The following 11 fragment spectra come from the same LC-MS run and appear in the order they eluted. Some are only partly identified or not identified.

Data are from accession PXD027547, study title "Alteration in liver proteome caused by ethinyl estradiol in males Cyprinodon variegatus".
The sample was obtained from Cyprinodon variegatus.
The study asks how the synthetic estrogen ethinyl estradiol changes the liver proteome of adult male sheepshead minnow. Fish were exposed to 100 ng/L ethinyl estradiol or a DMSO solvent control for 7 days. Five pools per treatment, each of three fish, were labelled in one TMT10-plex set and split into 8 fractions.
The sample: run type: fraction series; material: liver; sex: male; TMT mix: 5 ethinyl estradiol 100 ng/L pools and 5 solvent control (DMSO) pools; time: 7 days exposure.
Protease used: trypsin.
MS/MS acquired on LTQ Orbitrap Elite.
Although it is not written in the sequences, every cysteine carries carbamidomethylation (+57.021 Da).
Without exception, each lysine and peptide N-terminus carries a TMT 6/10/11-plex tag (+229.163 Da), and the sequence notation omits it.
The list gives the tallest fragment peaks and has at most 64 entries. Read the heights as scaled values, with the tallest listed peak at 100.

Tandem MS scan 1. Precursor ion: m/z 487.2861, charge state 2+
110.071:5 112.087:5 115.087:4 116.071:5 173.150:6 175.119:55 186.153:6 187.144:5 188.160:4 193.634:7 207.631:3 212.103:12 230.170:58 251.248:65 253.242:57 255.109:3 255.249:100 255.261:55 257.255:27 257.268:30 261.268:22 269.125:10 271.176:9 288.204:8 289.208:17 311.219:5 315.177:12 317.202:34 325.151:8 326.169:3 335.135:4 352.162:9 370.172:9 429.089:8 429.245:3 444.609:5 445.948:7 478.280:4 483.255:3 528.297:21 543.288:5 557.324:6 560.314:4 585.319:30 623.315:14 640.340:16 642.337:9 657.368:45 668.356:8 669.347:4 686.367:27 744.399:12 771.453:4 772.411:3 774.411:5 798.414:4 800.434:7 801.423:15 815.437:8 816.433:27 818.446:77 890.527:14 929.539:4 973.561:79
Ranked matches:
1) SPNGTIR	0.98
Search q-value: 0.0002
Precursor neutral mass: 972.558 Da
Annotated peaks:
mz,ion
112.087,imm(R-NH3)
175.119,y1
230.170,tag ion
269.125,int PNG
271.176,y2-NH3
288.204,y2
289.208,a1
317.202,b1
370.172,int PNGT
429.245,y4-NH3
478.280,parent-H2O(2+)
483.255,int PNGTI
528.297,b3
543.288,y5-NH3
557.324,a4
560.314,y5
585.319,b4
640.340,y6-NH3
657.368,y6
668.356,b5-H2O
669.347,b5-NH3
686.367,b5
973.561,parent

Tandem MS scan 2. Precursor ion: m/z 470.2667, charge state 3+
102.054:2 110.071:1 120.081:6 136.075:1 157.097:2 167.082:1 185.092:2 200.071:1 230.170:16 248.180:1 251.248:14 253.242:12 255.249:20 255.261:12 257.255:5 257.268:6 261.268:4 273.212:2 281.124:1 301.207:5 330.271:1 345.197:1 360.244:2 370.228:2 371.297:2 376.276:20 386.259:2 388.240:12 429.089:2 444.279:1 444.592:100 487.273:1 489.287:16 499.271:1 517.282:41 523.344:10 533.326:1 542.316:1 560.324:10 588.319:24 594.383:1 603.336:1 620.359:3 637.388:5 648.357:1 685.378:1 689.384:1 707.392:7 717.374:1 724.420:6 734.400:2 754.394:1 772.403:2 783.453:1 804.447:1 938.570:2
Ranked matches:
1) ASEAPSNFK	0.99
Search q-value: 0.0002
Precursor neutral mass: 1407.778 Da
Annotated peaks:
mz,ion
102.054,imm(E)
120.081,imm(F)
157.097,int PS-CO
167.082,int PS-H2O
185.092,int PS
230.170,tag ion
273.212,a1
301.207,b1
360.244,a2
370.228,b2-H2O
376.276,y1
388.240,b2
489.287,a3
499.271,b3-H2O
517.282,b3
523.344,y2
560.324,a4
588.319,b4
620.359,y3-NH3
637.388,y3
685.378,b5
707.392,y4-NH3
724.420,y4
754.394,b6-H2O
772.403,b6
804.447,y5-NH3

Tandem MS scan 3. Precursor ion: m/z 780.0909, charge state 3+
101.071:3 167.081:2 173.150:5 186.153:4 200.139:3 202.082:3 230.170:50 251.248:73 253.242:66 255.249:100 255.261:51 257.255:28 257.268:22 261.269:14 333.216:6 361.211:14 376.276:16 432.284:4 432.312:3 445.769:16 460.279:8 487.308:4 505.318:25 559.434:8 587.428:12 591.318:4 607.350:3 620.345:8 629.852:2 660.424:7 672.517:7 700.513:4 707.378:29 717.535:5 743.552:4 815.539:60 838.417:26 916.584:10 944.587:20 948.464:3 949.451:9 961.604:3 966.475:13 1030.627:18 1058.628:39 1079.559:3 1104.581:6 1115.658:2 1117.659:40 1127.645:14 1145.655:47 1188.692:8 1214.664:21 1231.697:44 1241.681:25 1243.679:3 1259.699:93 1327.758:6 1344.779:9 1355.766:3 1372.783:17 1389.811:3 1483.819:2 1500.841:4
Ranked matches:
1) KLDENSNIQMSDEK	0.99
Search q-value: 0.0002
Taxon: Cyprinodon variegatus
Precursor neutral mass: 2337.251 Da
Annotated peaks:
mz,ion
101.071,imm(Q)
202.082,int NS
230.170,tag ion
376.276,y1
487.308,y2-H2O
505.318,y2
559.434,a1
587.428,b1
620.345,y3
672.517,a2
700.513,b2
707.378,y4
815.539,b3
838.417,y5
916.584,a4
944.587,b4
948.464,y6-H2O
949.451,y6-NH3
966.475,y6
1030.627,a5
1058.628,b5
1079.559,y7
1117.659,a6
1127.645,b6-H2O
1145.655,b6
1231.697,a7
1241.681,b7-H2O
1259.699,b7
1355.766,b8-NH3
1372.783,b8
1483.819,b9-NH3
1500.841,b9

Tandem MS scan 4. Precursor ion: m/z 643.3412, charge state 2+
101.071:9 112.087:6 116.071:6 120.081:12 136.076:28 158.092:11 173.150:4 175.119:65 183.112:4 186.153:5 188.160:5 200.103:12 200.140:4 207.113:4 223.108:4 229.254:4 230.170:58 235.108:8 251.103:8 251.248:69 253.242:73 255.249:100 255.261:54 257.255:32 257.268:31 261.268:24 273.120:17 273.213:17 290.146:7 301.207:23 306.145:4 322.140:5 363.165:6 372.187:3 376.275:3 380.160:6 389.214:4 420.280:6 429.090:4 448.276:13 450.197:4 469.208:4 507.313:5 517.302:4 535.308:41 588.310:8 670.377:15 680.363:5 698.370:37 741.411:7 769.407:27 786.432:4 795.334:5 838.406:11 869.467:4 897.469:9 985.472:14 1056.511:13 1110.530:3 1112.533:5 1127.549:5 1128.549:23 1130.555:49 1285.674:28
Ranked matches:
1) AFSYAQVDR	0.99
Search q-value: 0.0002
Taxon: Cyprinodon variegatus
Precursor neutral mass: 1284.668 Da
Annotated peaks:
mz,ion
101.071,imm(Q)
112.087,imm(R-NH3)
120.081,imm(F)
136.076,imm(Y)
158.092,y1-NH3
175.119,y1
230.170,tag ion
273.120,y2-NH3
273.213,a1
290.146,y2
301.207,b1
322.140,int SYA
363.165,int YAQ
372.187,y3-NH3
389.214,y3
420.280,a2
448.276,b2
450.197,int SYAQ
469.208,int FSYA
507.313,a3
517.302,b3-H2O
535.308,b3
588.310,y5
670.377,a4
680.363,b4-H2O
698.370,b4
741.411,a5
769.407,b5
838.406,y7
869.467,a6
897.469,b6
985.472,y8
1285.674,parent

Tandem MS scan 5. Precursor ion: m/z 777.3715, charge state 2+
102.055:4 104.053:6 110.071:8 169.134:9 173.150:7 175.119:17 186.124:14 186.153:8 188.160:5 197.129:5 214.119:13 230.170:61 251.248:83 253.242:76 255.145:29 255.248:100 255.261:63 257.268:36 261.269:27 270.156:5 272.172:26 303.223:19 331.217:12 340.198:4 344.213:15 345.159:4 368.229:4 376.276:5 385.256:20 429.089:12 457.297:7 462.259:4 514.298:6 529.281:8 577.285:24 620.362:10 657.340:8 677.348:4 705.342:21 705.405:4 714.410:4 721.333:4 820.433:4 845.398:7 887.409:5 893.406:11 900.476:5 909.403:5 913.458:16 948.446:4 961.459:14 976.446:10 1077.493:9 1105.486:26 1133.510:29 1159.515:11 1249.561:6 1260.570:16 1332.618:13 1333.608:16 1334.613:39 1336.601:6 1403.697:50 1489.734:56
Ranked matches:
1) TMDQM[+15.9949]GMEIPR	0.60
2) TMDQMGM[+15.9949]EIPR	0.40
The fragments leave the site open.
Taxon: Cyprinodon variegatus
Precursor neutral mass: 1552.728 Da
Annotated peaks, taking the likeliest candidate:
mz,ion
102.055,imm(E)
104.053,imm(M)
175.119,y1
230.170,tag ion
255.145,y2-NH3
272.172,y2
303.223,a1
331.217,b1
368.229,y3-NH3
385.256,y3
462.259,b2
514.298,y4
577.285,b3
677.348,a4
705.342,b4
845.398,b6-CH4SO
909.403,b6
913.458,y8-CH4SO
976.446,b7-CH4SO
1105.486,b8-CH4SO

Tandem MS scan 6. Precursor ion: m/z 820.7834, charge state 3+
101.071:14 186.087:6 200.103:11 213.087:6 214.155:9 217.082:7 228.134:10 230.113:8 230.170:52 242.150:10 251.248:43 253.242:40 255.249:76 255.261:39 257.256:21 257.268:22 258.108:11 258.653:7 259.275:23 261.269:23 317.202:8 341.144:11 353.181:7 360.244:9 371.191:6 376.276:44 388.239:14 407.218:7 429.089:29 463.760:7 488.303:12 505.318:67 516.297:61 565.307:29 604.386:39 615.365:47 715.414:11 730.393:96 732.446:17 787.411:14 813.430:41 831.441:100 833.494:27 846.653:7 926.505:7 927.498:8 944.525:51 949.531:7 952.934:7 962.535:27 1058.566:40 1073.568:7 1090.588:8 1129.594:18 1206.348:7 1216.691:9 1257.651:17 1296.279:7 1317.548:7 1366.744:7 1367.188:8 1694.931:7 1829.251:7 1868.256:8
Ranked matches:
1) SAQVDTLNAQLQETQVEK	0.99
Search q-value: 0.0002
Precursor neutral mass: 2459.328 Da
Annotated peaks:
mz,ion
101.071,imm(Q)
186.087,int NA
200.103,int AQ
214.155,int QL-CO
217.082,int DT
228.134,int QV
230.113,int TQ
230.170,tag ion
242.150,int QL
258.108,int QE
317.202,b1
353.181,int LQE-H2O
360.244,a2
371.191,int LQE
376.276,y1
388.239,b2
488.303,a3
505.318,y2
516.297,b3
604.386,y3
615.365,b4
715.414,y4-NH3
730.393,b5
732.446,y4
813.430,b6-H2O
831.441,b6
833.494,y5
927.498,b7-NH3
944.525,b7
962.535,y6
1058.566,b8
1073.568,y7-NH3
1090.588,y7

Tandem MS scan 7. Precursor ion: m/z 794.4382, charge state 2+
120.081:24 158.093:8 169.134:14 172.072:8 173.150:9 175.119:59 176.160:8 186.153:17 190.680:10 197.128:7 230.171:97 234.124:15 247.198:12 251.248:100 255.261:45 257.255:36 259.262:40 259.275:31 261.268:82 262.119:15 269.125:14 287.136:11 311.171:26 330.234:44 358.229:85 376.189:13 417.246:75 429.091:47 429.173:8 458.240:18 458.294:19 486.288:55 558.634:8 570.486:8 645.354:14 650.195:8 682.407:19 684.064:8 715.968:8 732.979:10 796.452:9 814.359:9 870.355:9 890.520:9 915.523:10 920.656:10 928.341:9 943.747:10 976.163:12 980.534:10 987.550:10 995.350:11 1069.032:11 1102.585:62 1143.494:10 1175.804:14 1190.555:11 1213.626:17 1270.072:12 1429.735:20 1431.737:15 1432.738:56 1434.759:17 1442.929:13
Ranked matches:
1) QQPVNFLDLER	0.99
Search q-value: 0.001
Taxon: Cyprinodon variegatus
Precursor neutral mass: 1586.862 Da
Annotated peaks:
mz,ion
120.081,imm(F)
158.093,y1-NH3
175.119,y1
230.171,tag ion
287.136,y2-NH3
311.171,int PVN
330.234,a1
358.229,b1
376.189,int FLD
417.246,y3
458.240,int PVNF
458.294,a2
486.288,b2
645.354,y5
682.407,b4
796.452,b5
1102.585,y9
1213.626,y10-NH3

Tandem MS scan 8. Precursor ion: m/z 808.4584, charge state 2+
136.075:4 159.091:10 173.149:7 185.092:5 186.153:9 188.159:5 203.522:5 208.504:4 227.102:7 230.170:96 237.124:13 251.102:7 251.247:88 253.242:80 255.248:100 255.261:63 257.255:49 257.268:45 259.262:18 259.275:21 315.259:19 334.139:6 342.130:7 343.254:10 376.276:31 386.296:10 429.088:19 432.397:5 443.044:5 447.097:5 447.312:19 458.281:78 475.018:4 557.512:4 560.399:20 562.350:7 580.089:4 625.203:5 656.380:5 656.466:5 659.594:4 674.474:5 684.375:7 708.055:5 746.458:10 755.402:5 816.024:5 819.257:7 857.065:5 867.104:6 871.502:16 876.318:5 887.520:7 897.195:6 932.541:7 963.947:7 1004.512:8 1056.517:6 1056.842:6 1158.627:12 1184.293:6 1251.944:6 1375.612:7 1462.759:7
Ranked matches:
1) LDPEWADLAK	0.99
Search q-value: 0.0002
Taxon: Cyprinodon variegatus
Precursor neutral mass: 1614.902 Da
Annotated peaks:
mz,ion
159.091,imm(W)
230.170,tag ion
315.259,a1
342.130,int DPE
343.254,b1
376.276,y1
447.312,y2
458.281,b2
560.399,y3
656.380,a4
684.375,b4
746.458,y5
932.541,y6
1056.517,b7
1158.627,y8

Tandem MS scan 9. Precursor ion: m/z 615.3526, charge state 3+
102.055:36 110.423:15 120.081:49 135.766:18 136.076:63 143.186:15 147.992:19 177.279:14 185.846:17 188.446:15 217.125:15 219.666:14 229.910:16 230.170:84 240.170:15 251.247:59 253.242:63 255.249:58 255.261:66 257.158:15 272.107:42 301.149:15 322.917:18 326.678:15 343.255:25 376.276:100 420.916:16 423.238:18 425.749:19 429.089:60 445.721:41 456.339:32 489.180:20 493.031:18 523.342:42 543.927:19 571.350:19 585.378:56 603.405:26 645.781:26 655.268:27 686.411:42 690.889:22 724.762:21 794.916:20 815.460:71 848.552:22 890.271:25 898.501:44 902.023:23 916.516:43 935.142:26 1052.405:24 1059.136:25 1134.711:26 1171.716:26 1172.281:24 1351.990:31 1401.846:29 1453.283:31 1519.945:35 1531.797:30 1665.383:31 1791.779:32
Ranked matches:
1) LIETETIEYFK	0.99
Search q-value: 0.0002
Taxon: Cyprinodon variegatus
Precursor neutral mass: 1843.036 Da
Annotated peaks:
mz,ion
102.055,imm(E)
120.081,imm(F)
136.076,imm(Y)
230.170,tag ion
343.255,b1
376.276,y1
456.339,b2
523.342,y2
585.378,b3
686.411,y3
815.460,b5
898.501,b6-H2O
916.516,b6

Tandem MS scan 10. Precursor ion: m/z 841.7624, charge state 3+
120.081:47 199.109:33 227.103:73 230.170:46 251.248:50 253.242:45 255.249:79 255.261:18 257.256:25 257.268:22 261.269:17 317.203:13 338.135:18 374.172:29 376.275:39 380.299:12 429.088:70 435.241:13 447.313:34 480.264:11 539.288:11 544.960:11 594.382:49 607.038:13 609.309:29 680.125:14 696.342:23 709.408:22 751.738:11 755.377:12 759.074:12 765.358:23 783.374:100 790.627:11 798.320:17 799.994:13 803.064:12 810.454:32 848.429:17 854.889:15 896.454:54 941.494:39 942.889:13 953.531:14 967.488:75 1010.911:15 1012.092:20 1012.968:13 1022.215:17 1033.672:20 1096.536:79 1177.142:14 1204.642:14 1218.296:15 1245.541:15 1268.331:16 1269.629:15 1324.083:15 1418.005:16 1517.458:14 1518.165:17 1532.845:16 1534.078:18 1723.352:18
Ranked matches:
1) SYESSLAEPEFIMTDFAK	0.99
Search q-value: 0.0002
Precursor neutral mass: 2522.265 Da
Annotated peaks:
mz,ion
120.081,imm(F)
230.170,tag ion
317.203,b1
374.172,int PEF
376.275,y1
447.313,y2
480.264,b2
594.382,y3
609.309,b3
696.342,b4
709.408,y4
755.377,a5
765.358,b5-H2O
783.374,b5
810.454,y5
896.454,b6
941.494,y6
967.488,b7
1096.536,b8

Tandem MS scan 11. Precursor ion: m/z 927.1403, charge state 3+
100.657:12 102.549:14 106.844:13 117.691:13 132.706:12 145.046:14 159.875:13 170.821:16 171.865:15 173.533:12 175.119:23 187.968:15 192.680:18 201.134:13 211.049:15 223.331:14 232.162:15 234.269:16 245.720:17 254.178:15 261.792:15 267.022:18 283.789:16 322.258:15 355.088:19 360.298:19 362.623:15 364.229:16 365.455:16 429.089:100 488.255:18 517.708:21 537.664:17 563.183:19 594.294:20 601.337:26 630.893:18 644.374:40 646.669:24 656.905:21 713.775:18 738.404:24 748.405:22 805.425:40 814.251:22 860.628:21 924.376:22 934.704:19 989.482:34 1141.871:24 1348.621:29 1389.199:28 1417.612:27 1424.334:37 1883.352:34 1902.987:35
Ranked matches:
1) EEIFGPVMSVLPFDTEDEVIQR	0.90
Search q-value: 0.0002
Taxon: Cyprinodon variegatus
Precursor neutral mass: 2778.399 Da
Annotated peaks:
mz,ion
175.119,y1
488.255,b2
601.337,b3
644.374,y5
748.405,b4
805.425,b5
989.482,y8
1348.621,y11